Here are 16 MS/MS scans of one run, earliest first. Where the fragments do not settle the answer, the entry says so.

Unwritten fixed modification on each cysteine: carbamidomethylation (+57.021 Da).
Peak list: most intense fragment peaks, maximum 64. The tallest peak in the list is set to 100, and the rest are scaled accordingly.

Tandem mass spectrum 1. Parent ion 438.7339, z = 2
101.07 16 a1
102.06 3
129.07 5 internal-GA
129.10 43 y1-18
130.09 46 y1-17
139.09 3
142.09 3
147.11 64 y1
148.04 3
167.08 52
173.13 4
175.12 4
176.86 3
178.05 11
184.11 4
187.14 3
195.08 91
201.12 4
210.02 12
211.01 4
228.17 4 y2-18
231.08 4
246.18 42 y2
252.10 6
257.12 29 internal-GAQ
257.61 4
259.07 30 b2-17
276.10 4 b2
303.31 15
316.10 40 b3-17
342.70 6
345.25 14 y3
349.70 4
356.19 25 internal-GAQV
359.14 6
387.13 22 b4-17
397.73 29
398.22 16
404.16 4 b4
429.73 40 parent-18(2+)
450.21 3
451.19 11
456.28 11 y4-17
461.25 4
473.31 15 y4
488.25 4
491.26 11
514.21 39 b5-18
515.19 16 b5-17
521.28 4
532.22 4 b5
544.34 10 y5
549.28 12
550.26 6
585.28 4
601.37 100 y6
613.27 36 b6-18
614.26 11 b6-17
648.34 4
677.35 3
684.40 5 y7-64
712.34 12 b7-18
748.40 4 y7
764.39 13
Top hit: QM[Oxidation]GAQVVK
Confidence in the match: 99%
Intensity explained: 65%
Bonds covered: 7 of 7
Measured neutral mass: 875.453 Da

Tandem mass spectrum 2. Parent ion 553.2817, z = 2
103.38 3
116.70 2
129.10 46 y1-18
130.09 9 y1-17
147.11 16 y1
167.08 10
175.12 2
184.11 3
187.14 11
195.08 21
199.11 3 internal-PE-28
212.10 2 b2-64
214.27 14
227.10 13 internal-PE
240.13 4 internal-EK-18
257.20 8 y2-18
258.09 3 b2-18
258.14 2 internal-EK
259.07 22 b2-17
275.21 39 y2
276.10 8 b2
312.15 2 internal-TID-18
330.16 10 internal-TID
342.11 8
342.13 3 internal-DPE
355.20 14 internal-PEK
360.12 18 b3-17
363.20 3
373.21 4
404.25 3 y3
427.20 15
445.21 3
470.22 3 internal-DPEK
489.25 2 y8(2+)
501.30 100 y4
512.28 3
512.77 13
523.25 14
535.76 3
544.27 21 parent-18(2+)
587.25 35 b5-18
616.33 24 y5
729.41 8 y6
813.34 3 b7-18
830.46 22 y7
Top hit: QM[Oxidation]TIDPEKK
Confidence in the match: 99%
Intensity explained: 77%
Bonds covered: 8 of 8
Measured neutral mass: 1104.549 Da

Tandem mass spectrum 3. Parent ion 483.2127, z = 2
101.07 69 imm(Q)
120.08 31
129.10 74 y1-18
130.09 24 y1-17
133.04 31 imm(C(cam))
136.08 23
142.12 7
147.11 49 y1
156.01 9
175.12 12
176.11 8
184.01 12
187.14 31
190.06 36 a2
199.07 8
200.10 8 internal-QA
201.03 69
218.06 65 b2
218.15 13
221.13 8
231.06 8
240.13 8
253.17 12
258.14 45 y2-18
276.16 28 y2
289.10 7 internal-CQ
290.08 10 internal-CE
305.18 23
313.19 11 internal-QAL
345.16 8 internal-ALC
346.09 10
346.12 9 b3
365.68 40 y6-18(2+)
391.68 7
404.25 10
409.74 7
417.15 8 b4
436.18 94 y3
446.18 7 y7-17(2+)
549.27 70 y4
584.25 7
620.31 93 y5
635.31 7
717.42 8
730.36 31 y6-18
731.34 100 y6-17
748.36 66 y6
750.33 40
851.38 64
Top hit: GCQALCEK
Confidence in the match: 99%
Intensity explained: 69%
Bonds covered: 6 of 7
Measured neutral mass: 964.411 Da

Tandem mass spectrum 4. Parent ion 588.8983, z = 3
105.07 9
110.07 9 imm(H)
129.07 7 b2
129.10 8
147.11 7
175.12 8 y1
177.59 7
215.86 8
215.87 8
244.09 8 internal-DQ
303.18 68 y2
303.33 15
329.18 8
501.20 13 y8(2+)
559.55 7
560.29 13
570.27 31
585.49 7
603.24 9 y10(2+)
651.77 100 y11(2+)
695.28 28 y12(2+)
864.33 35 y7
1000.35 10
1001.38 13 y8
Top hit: AGSCSPGFHGDNCDQR
Confidence in the match: 99%
Intensity explained: 68%
Bonds covered: 8 of 15
Measured neutral mass: 1763.673 Da

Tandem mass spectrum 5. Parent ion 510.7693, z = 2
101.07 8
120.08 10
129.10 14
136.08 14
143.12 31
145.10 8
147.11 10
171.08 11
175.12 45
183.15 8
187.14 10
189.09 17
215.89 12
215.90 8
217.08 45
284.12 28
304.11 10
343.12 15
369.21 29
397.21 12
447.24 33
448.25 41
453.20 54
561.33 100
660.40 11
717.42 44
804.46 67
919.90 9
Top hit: not identified
Measured neutral mass: 1019.524 Da

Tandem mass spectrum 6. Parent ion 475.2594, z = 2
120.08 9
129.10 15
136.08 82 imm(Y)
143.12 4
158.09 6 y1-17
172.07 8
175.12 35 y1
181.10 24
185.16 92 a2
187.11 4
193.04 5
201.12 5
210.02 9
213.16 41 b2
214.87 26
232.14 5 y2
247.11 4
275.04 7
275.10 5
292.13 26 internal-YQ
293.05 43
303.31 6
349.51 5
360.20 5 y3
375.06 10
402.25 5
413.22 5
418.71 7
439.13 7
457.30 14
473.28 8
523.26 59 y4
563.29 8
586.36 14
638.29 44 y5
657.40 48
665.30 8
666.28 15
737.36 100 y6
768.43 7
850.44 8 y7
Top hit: VIVDYQGR
Confidence in the match: 99%
Intensity explained: 60%
Bonds covered: 7 of 7
Measured neutral mass: 948.504 Da

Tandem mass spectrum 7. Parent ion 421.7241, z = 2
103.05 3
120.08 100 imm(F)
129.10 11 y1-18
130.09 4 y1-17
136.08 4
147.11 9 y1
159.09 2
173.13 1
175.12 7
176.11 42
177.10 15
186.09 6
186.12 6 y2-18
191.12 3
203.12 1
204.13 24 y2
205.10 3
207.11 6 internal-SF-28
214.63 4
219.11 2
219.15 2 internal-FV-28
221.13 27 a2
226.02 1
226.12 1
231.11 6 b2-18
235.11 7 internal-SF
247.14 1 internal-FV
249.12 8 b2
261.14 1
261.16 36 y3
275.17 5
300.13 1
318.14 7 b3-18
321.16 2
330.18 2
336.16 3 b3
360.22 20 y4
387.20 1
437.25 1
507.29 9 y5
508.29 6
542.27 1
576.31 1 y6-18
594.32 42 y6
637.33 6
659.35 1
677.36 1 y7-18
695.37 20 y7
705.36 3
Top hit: FTSFVGGK
Confidence in the match: 99%
Intensity explained: 73%
Bonds covered: 7 of 7
Measured neutral mass: 841.434 Da

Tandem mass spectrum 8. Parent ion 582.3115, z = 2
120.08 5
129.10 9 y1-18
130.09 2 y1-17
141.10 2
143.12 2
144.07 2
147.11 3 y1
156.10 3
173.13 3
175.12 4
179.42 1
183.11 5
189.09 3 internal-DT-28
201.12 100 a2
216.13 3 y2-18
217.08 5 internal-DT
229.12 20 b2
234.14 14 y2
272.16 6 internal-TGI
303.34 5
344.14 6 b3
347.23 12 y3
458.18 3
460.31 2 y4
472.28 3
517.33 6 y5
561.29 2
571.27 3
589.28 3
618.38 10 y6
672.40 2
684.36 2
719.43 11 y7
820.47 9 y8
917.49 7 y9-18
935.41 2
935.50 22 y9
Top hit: DLDTTTGIISK
Confidence in the match: 99%
Intensity explained: 83%
Bonds covered: 9 of 10
Measured neutral mass: 1162.608 Da

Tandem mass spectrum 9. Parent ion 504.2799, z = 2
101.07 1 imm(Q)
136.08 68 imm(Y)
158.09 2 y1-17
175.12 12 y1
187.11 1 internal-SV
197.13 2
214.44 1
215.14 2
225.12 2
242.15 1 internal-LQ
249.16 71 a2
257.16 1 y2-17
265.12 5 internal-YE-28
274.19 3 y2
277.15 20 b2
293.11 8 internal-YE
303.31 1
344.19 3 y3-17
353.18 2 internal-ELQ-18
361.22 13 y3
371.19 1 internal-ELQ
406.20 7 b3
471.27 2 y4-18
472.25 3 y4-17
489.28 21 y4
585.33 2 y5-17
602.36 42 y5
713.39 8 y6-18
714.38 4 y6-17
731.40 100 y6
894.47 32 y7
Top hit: IYELQSVR
Confidence in the match: 90%
Intensity explained: 98%
Bonds covered: 7 of 7
Measured neutral mass: 1006.545 Da

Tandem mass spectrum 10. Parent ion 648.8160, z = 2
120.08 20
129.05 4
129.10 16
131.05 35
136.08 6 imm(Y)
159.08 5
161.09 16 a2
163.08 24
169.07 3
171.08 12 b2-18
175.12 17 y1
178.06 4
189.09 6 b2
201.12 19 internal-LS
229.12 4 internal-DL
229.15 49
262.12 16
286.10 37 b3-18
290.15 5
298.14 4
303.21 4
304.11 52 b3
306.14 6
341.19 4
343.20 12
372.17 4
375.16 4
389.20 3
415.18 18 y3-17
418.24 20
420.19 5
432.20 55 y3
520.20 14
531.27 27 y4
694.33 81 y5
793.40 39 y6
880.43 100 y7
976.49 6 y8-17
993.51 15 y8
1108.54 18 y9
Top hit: TSDLSVYVPCR
Confidence in the match: 99%
Intensity explained: 67%
Bonds covered: 8 of 10
Measured neutral mass: 1295.617 Da

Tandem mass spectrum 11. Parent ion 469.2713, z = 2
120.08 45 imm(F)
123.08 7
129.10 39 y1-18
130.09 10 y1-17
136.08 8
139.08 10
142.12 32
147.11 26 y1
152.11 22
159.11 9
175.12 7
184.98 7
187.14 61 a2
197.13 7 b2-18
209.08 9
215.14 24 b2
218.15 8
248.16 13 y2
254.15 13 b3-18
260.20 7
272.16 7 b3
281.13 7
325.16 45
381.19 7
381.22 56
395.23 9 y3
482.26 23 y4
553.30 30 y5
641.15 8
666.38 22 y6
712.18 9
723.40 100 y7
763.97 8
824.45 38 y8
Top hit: LTGLASFTK
Confidence in the match: 99%
Intensity explained: 64%
Bonds covered: 8 of 8
Measured neutral mass: 936.528 Da

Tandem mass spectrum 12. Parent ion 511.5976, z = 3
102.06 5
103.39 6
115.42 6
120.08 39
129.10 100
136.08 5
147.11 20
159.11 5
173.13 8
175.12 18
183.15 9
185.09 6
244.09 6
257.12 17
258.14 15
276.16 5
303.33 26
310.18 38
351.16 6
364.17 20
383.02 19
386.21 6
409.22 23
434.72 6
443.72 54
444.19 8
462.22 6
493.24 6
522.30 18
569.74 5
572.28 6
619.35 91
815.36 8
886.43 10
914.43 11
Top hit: no peptide assigned
Measured neutral mass: 1531.771 Da

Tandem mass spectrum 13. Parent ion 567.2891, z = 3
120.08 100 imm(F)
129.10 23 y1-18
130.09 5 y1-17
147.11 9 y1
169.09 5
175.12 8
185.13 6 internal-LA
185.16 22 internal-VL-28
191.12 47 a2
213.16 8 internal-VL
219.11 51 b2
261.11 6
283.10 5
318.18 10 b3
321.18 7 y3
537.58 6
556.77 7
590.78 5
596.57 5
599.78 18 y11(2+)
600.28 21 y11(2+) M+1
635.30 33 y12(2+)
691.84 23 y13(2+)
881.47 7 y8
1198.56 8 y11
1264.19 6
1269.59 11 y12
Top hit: FAVLASDDFDKAVSSK
Confidence in the match: 90%
Intensity explained: 88%
Bonds covered: 7 of 15
Measured neutral mass: 1698.845 Da

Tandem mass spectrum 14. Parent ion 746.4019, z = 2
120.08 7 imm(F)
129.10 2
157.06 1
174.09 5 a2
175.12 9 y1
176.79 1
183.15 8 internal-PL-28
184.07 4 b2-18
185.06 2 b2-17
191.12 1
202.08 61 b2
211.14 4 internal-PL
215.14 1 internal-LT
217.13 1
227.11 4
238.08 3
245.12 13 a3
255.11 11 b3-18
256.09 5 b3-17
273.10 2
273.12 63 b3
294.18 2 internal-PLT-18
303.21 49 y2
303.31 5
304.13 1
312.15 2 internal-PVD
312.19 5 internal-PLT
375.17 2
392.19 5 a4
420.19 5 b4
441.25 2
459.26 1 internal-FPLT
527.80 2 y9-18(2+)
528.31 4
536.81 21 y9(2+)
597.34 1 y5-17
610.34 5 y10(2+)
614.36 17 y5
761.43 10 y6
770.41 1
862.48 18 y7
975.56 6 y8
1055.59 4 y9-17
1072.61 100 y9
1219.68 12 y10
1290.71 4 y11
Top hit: NSAFPLTFPVDKR
Confidence in the match: 99%
Intensity explained: 94%
Bonds covered: 9 of 12
Measured neutral mass: 1490.789 Da

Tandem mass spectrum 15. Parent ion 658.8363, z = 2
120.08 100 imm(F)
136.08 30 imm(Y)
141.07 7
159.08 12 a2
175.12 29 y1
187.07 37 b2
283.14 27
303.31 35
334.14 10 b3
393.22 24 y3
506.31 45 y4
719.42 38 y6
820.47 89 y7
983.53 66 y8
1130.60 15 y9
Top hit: GEFYTNVLFAR
Confidence in the match: 99%
Intensity explained: 88%
Bonds covered: 7 of 10
Measured neutral mass: 1315.658 Da

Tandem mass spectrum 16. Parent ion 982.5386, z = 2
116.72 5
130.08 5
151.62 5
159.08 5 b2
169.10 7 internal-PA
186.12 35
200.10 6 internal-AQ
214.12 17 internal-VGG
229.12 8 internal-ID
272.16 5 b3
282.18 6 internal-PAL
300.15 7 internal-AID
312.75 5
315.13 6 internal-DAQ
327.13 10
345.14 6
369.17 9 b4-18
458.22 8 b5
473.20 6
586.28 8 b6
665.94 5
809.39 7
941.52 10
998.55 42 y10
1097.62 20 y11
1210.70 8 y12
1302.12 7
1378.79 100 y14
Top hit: SAIDAQPALVGGPVLEDALK
Confidence in the match: 90%
Intensity explained: 71%
Bonds covered: 7 of 19
Measured neutral mass: 1963.063 Da

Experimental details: Sample: Stylophora pistillata. Experimental condition: material: skeleton (cleaned skeletal powder); treatment: BS3 cross-linking; extract: EDTA-soluble skeletal organic matrix. The proteins had been digested by trypsin. Acquired on Q Exactive HF.